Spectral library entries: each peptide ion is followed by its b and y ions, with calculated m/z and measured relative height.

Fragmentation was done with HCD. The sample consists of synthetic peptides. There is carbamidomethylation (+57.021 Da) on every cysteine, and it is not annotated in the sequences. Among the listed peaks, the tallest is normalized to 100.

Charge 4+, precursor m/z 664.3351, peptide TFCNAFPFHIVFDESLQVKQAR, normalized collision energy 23
[249.123,19.5] b2+
[409.154,4.9] b3+
[557.306,2.4] y14+++
[594.234,4.9] b5+
[638.679,26.8] y16+++
[660.849,7.3] y11++
[687.702,24.4] y17+++
[710.383,9.8] y12++
[711.381,12.2] y18+++
[749.395,24.4] y19+++
[766.925,4.9] y13++
[802.739,100.0] y20+++
[803.728,17.1] b20+++
[957.515,9.8] y16++

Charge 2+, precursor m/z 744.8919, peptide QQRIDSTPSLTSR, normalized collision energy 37
[175.119,100.0] y1+
[257.124,7.9] b2+
[262.151,10.5] y2+
[363.199,10.5] y3+
[381.211,7.9] y7++
[413.226,15.8] b3+
[476.283,2.6] y4+
[507.254,2.6] b9++
[616.833,10.5] y11++
[641.337,65.8] b5+
[660.367,55.3] y6+
[680.863,5.3] y12++
[728.369,7.9] b6+
[761.415,18.4] y7+
[829.416,31.6] b7+
[848.447,89.5] y8+
[963.474,50.0] y9+
[1013.501,15.8] b9+
[1076.558,34.2] y10+
[1126.585,13.2] b10+
[1314.665,2.6] b12+

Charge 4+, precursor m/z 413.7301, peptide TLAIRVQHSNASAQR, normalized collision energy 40
[175.119,100.0] y1+
[215.139,23.2] b2+
[303.178,30.5] y2+
[374.215,70.8] y3+
[435.712,7.3] y8++
[450.581,2.4] b13+++
[460.277,3.7] b8++
[461.247,91.5] y4+
[479.927,3.7] y13+++
[503.793,2.4] b9++
[532.284,72.0] y5+
[555.361,2.4] b5+
[627.327,7.3] y11++
[646.327,67.1] y6+
[675.368,4.9] b13++
[683.869,8.5] y12++
[719.387,13.4] y13++
[733.359,72.0] y7+
[782.488,7.3] b7+
[870.418,8.5] y8+
[998.476,1.2] y9+
[1097.545,1.2] y10+

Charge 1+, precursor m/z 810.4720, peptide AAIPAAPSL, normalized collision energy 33
[143.081,1.0] b2+
[219.134,8.0] y2+
[256.166,7.0] b3+
[316.187,100.0] y3+
[353.218,8.0] b4+
[387.224,25.0] y4+
[424.255,6.0] b5+
[495.293,10.0] b6+
[555.314,38.0] y6+
[668.398,3.0] y7+

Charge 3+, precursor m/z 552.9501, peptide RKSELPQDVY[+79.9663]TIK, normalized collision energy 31
[147.113,23.0] y1+
[260.197,5.0] y2+
[307.685,20.0] b5++
[352.175,1.0] y5++
[356.211,17.0] b6++
[361.245,6.0] y3+
[420.240,15.0] b7++
[477.754,18.0] b8++
[501.278,46.0] b4+
[522.244,96.0] y8++
[527.288,6.0] b9++
[578.786,4.0] y9++
[604.274,27.0] y4+
[614.362,100.0] b5+
[648.803,4.0] b10++
[699.327,6.0] b11++
[703.343,25.0] y5+
[818.370,66.0] y6+
[839.473,4.0] b7+
[946.428,7.0] y7+
[954.500,5.0] b8+
[1043.481,26.0] y8+

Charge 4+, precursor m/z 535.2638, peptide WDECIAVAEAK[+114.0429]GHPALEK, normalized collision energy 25
[147.113,4.0] y1+
[276.155,2.0] y2+
[279.168,2.0] y5++
[302.114,3.0] b2+
[355.533,1.0] y9+++
[389.239,2.0] y3+
[422.226,11.0] y11+++
[431.156,3.0] b3+
[455.249,7.0] y12+++
[478.928,2.0] y13+++
[497.277,10.0] y8++
[516.623,2.0] y14+++
[532.796,26.0] y9++
[557.329,12.0] y5+
[569.966,2.0] y15+++
[591.187,14.0] b4+
[597.317,33.0] y10++
[632.836,100.0] y11++
[651.323,4.0] y17+++
[682.370,54.0] y12++
[694.388,2.0] y6+
[704.271,17.0] b5+
[717.889,23.0] y13++
[751.410,9.0] y7+
[774.431,3.0] y14++
[775.308,21.0] b6+
[874.376,5.0] b7+
[945.413,1.0] b8+
[993.548,1.0] y8+
[1064.585,2.0] y9+

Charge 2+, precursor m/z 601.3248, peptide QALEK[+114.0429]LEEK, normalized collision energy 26
[147.113,38.0] y1+
[200.103,41.0] b2+
[276.155,59.0] y2+
[313.187,21.0] b3+
[405.198,36.0] y3+
[445.235,14.0] y6++
[501.777,58.0] y7++
[518.282,70.0] y4+
[537.295,16.0] y8++
[760.420,100.0] y5+
[889.463,93.0] y6+
[1002.547,96.0] y7+
[1073.584,30.0] y8+

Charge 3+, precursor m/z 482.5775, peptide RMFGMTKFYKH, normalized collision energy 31
[156.077,100.0] y1+
[284.172,7.0] y2+
[288.149,2.0] b2+
[297.655,5.0] y4++
[361.703,5.0] y5++
[412.227,4.0] y6++
[435.217,3.0] b3+
[447.235,8.0] y3+
[477.747,1.0] y7++
[492.239,27.0] b4+
[500.249,11.0] b8++
[581.780,6.0] b9++
[594.303,19.0] y4+
[623.279,23.0] b5+
[645.828,19.0] b10++
[722.398,5.0] y5+
[724.327,15.0] b6+
[823.446,3.0] y6+
[852.422,8.0] b7+
[999.490,4.0] b8+
[1162.554,4.0] b9+

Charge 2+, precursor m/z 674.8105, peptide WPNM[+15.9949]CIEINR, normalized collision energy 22
[175.119,5.0] y1+
[284.139,16.0] b2+
[289.162,12.0] y2+
[402.246,16.0] y3+
[531.289,19.0] y4+
[533.244,42.0] y8++
[545.218,5.0] b4+
[581.771,100.0] y9++
[644.373,5.0] y5+
[804.403,18.0] y6+
[818.332,4.0] b6+
[947.375,4.0] b7+
[951.439,7.0] y7+
[1065.482,20.0] y8+
[1162.534,6.0] y9+